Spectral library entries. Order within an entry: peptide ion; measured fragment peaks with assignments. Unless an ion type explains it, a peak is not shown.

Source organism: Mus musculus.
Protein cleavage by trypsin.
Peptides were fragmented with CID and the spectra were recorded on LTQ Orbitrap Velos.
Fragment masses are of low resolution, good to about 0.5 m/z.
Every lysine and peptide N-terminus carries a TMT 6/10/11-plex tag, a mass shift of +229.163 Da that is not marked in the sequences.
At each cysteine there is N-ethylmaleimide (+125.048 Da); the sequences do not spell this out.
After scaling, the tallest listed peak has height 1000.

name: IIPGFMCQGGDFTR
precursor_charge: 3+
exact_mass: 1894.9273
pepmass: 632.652
peakList:
  276.24: 55  # y2
  343.28: 28  # b1
  379.28: 120  # b5++
  381.82: 83  # y7-H2O++
  390.78: 90  # y7++
  423.21: 100  # y3
  444.79: 150  # b6++
  456.34: 458  # b2
  457.39: 59  # b2 isotope
  504.87: 549  # y8++
  538.24: 84  # y4
  558.88: 279  # b7++
  570.26: 366  # y9++
  595.27: 242  # y5
  596.29: 33  # y5 isotope
  610.37: 187  # b4
  611.39: 29  # b4 isotope
  622.82: 65  # b8++
  651.29: 355  # b9++
  652.26: 1000  # y6
  653.29: 130  # y6 isotope
  679.74: 57  # b10++
  720.86: 96  # y12++
  737.31: 43  # b11++
  757.45: 792  # b5
  758.42: 155  # b5 isotope
  763.33: 60  # y7-NH3
  780.34: 319  # y7
  781.28: 49  # y7 isotope
  810.98: 99  # b12++
  861.43: 174  # b13++
  888.48: 857  # b6
  889.49: 147  # b6 isotope
  991.40: 41  # y8-NH3
  1008.42: 349  # y8
  1009.35: 74  # y8 isotope
  1116.52: 109  # b7
  1117.42: 31  # b7 isotope
  1139.35: 58  # y9
Confidence in the match: 99%

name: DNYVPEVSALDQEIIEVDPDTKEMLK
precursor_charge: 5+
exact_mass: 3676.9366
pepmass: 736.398
peakList:
  376.29: 53  # y1
  489.36: 48  # y2
  622.33: 123  # b3
  623.25: 37  # b3 isotope
  710.67: 603  # y8++
  721.33: 459  # b4
  722.32: 189  # b4 isotope
  749.46: 39  # y4
  768.10: 523  # y9++
  817.64: 285  # y10++
  825.79: 235  # y17+++
  882.18: 287  # y11++
  902.09: 113  # b14++
  938.71: 233  # y12++
  947.36: 30  # b6
  958.67: 92  # b15++
  987.02: 1000  # y22+++
  1023.47: 91  # b16++
Confidence in the match: 99%

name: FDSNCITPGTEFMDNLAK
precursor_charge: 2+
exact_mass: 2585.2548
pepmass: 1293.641
peakList:
  492.27: 199  # b2
  674.46: 551  # y4
  675.51: 232  # y4 isotope
  693.35: 110  # b4
  893.38: 80  # a5
  920.42: 112  # y6
  921.36: 395  # b5
  922.39: 171  # b5 isotope
  1006.52: 92  # a6
  1034.41: 377  # b6
  1035.42: 295  # b6 isotope
  1067.52: 136  # y7
  1107.43: 65  # a7
  1117.48: 189  # b7-H2O
  1118.41: 207  # b7-NH3
  1119.43: 107  # b7-NH3 isotope
  1135.53: 952  # b7
  1136.48: 793  # b7 isotope
  1354.63: 113  # y10
  1434.71: 95  # y11-NH3
  1451.67: 1000  # y11
  1519.64: 102  # b11
  1552.71: 372  # y12
  1553.64: 341  # y12 isotope
  1665.79: 72  # y13
  1666.74: 164  # b12
  1667.69: 110  # b12 isotope
  1894.83: 142  # b14-H2O
  1912.65: 197  # b14
Confidence in the match: 99%

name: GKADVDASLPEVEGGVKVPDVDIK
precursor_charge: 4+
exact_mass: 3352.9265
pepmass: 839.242
peakList:
  376.23: 33  # y1
  415.75: 213  # b4++
  489.30: 172  # y2
  490.30: 51  # y2 isotope
  522.72: 283  # b6++
  558.48: 71  # b7++
  601.85: 266  # b8++
  644.53: 92  # b2
  658.53: 435  # b9++
  703.47: 88  # y4
  704.47: 34  # y4 isotope
  764.63: 51  # y10++
  771.53: 75  # b11++
  781.15: 142  # b17+++
  793.11: 224  # y11++
  800.43: 43  # y5-H2O
  814.00: 277  # b18+++
  821.19: 96  # b12++
  857.69: 117  # y12++
  884.63: 144  # b20+++
  885.63: 166  # b13++
  907.13: 86  # y13++
  915.49: 224  # y6
  916.49: 95  # y6 isotope
  942.62: 53  # b15++
  956.08: 144  # b22+++
  971.66: 50  # y14++
  1014.55: 41  # y7
  1020.34: 1000  # y15++
  1120.43: 60  # y17++
  1156.01: 312  # y18++
  1220.30: 44  # b18++
  1262.85: 201  # y20++
  1297.71: 49  # b9-H2O
  1315.70: 84  # b9
  1316.74: 59  # b9 isotope
Confidence in the match: 99%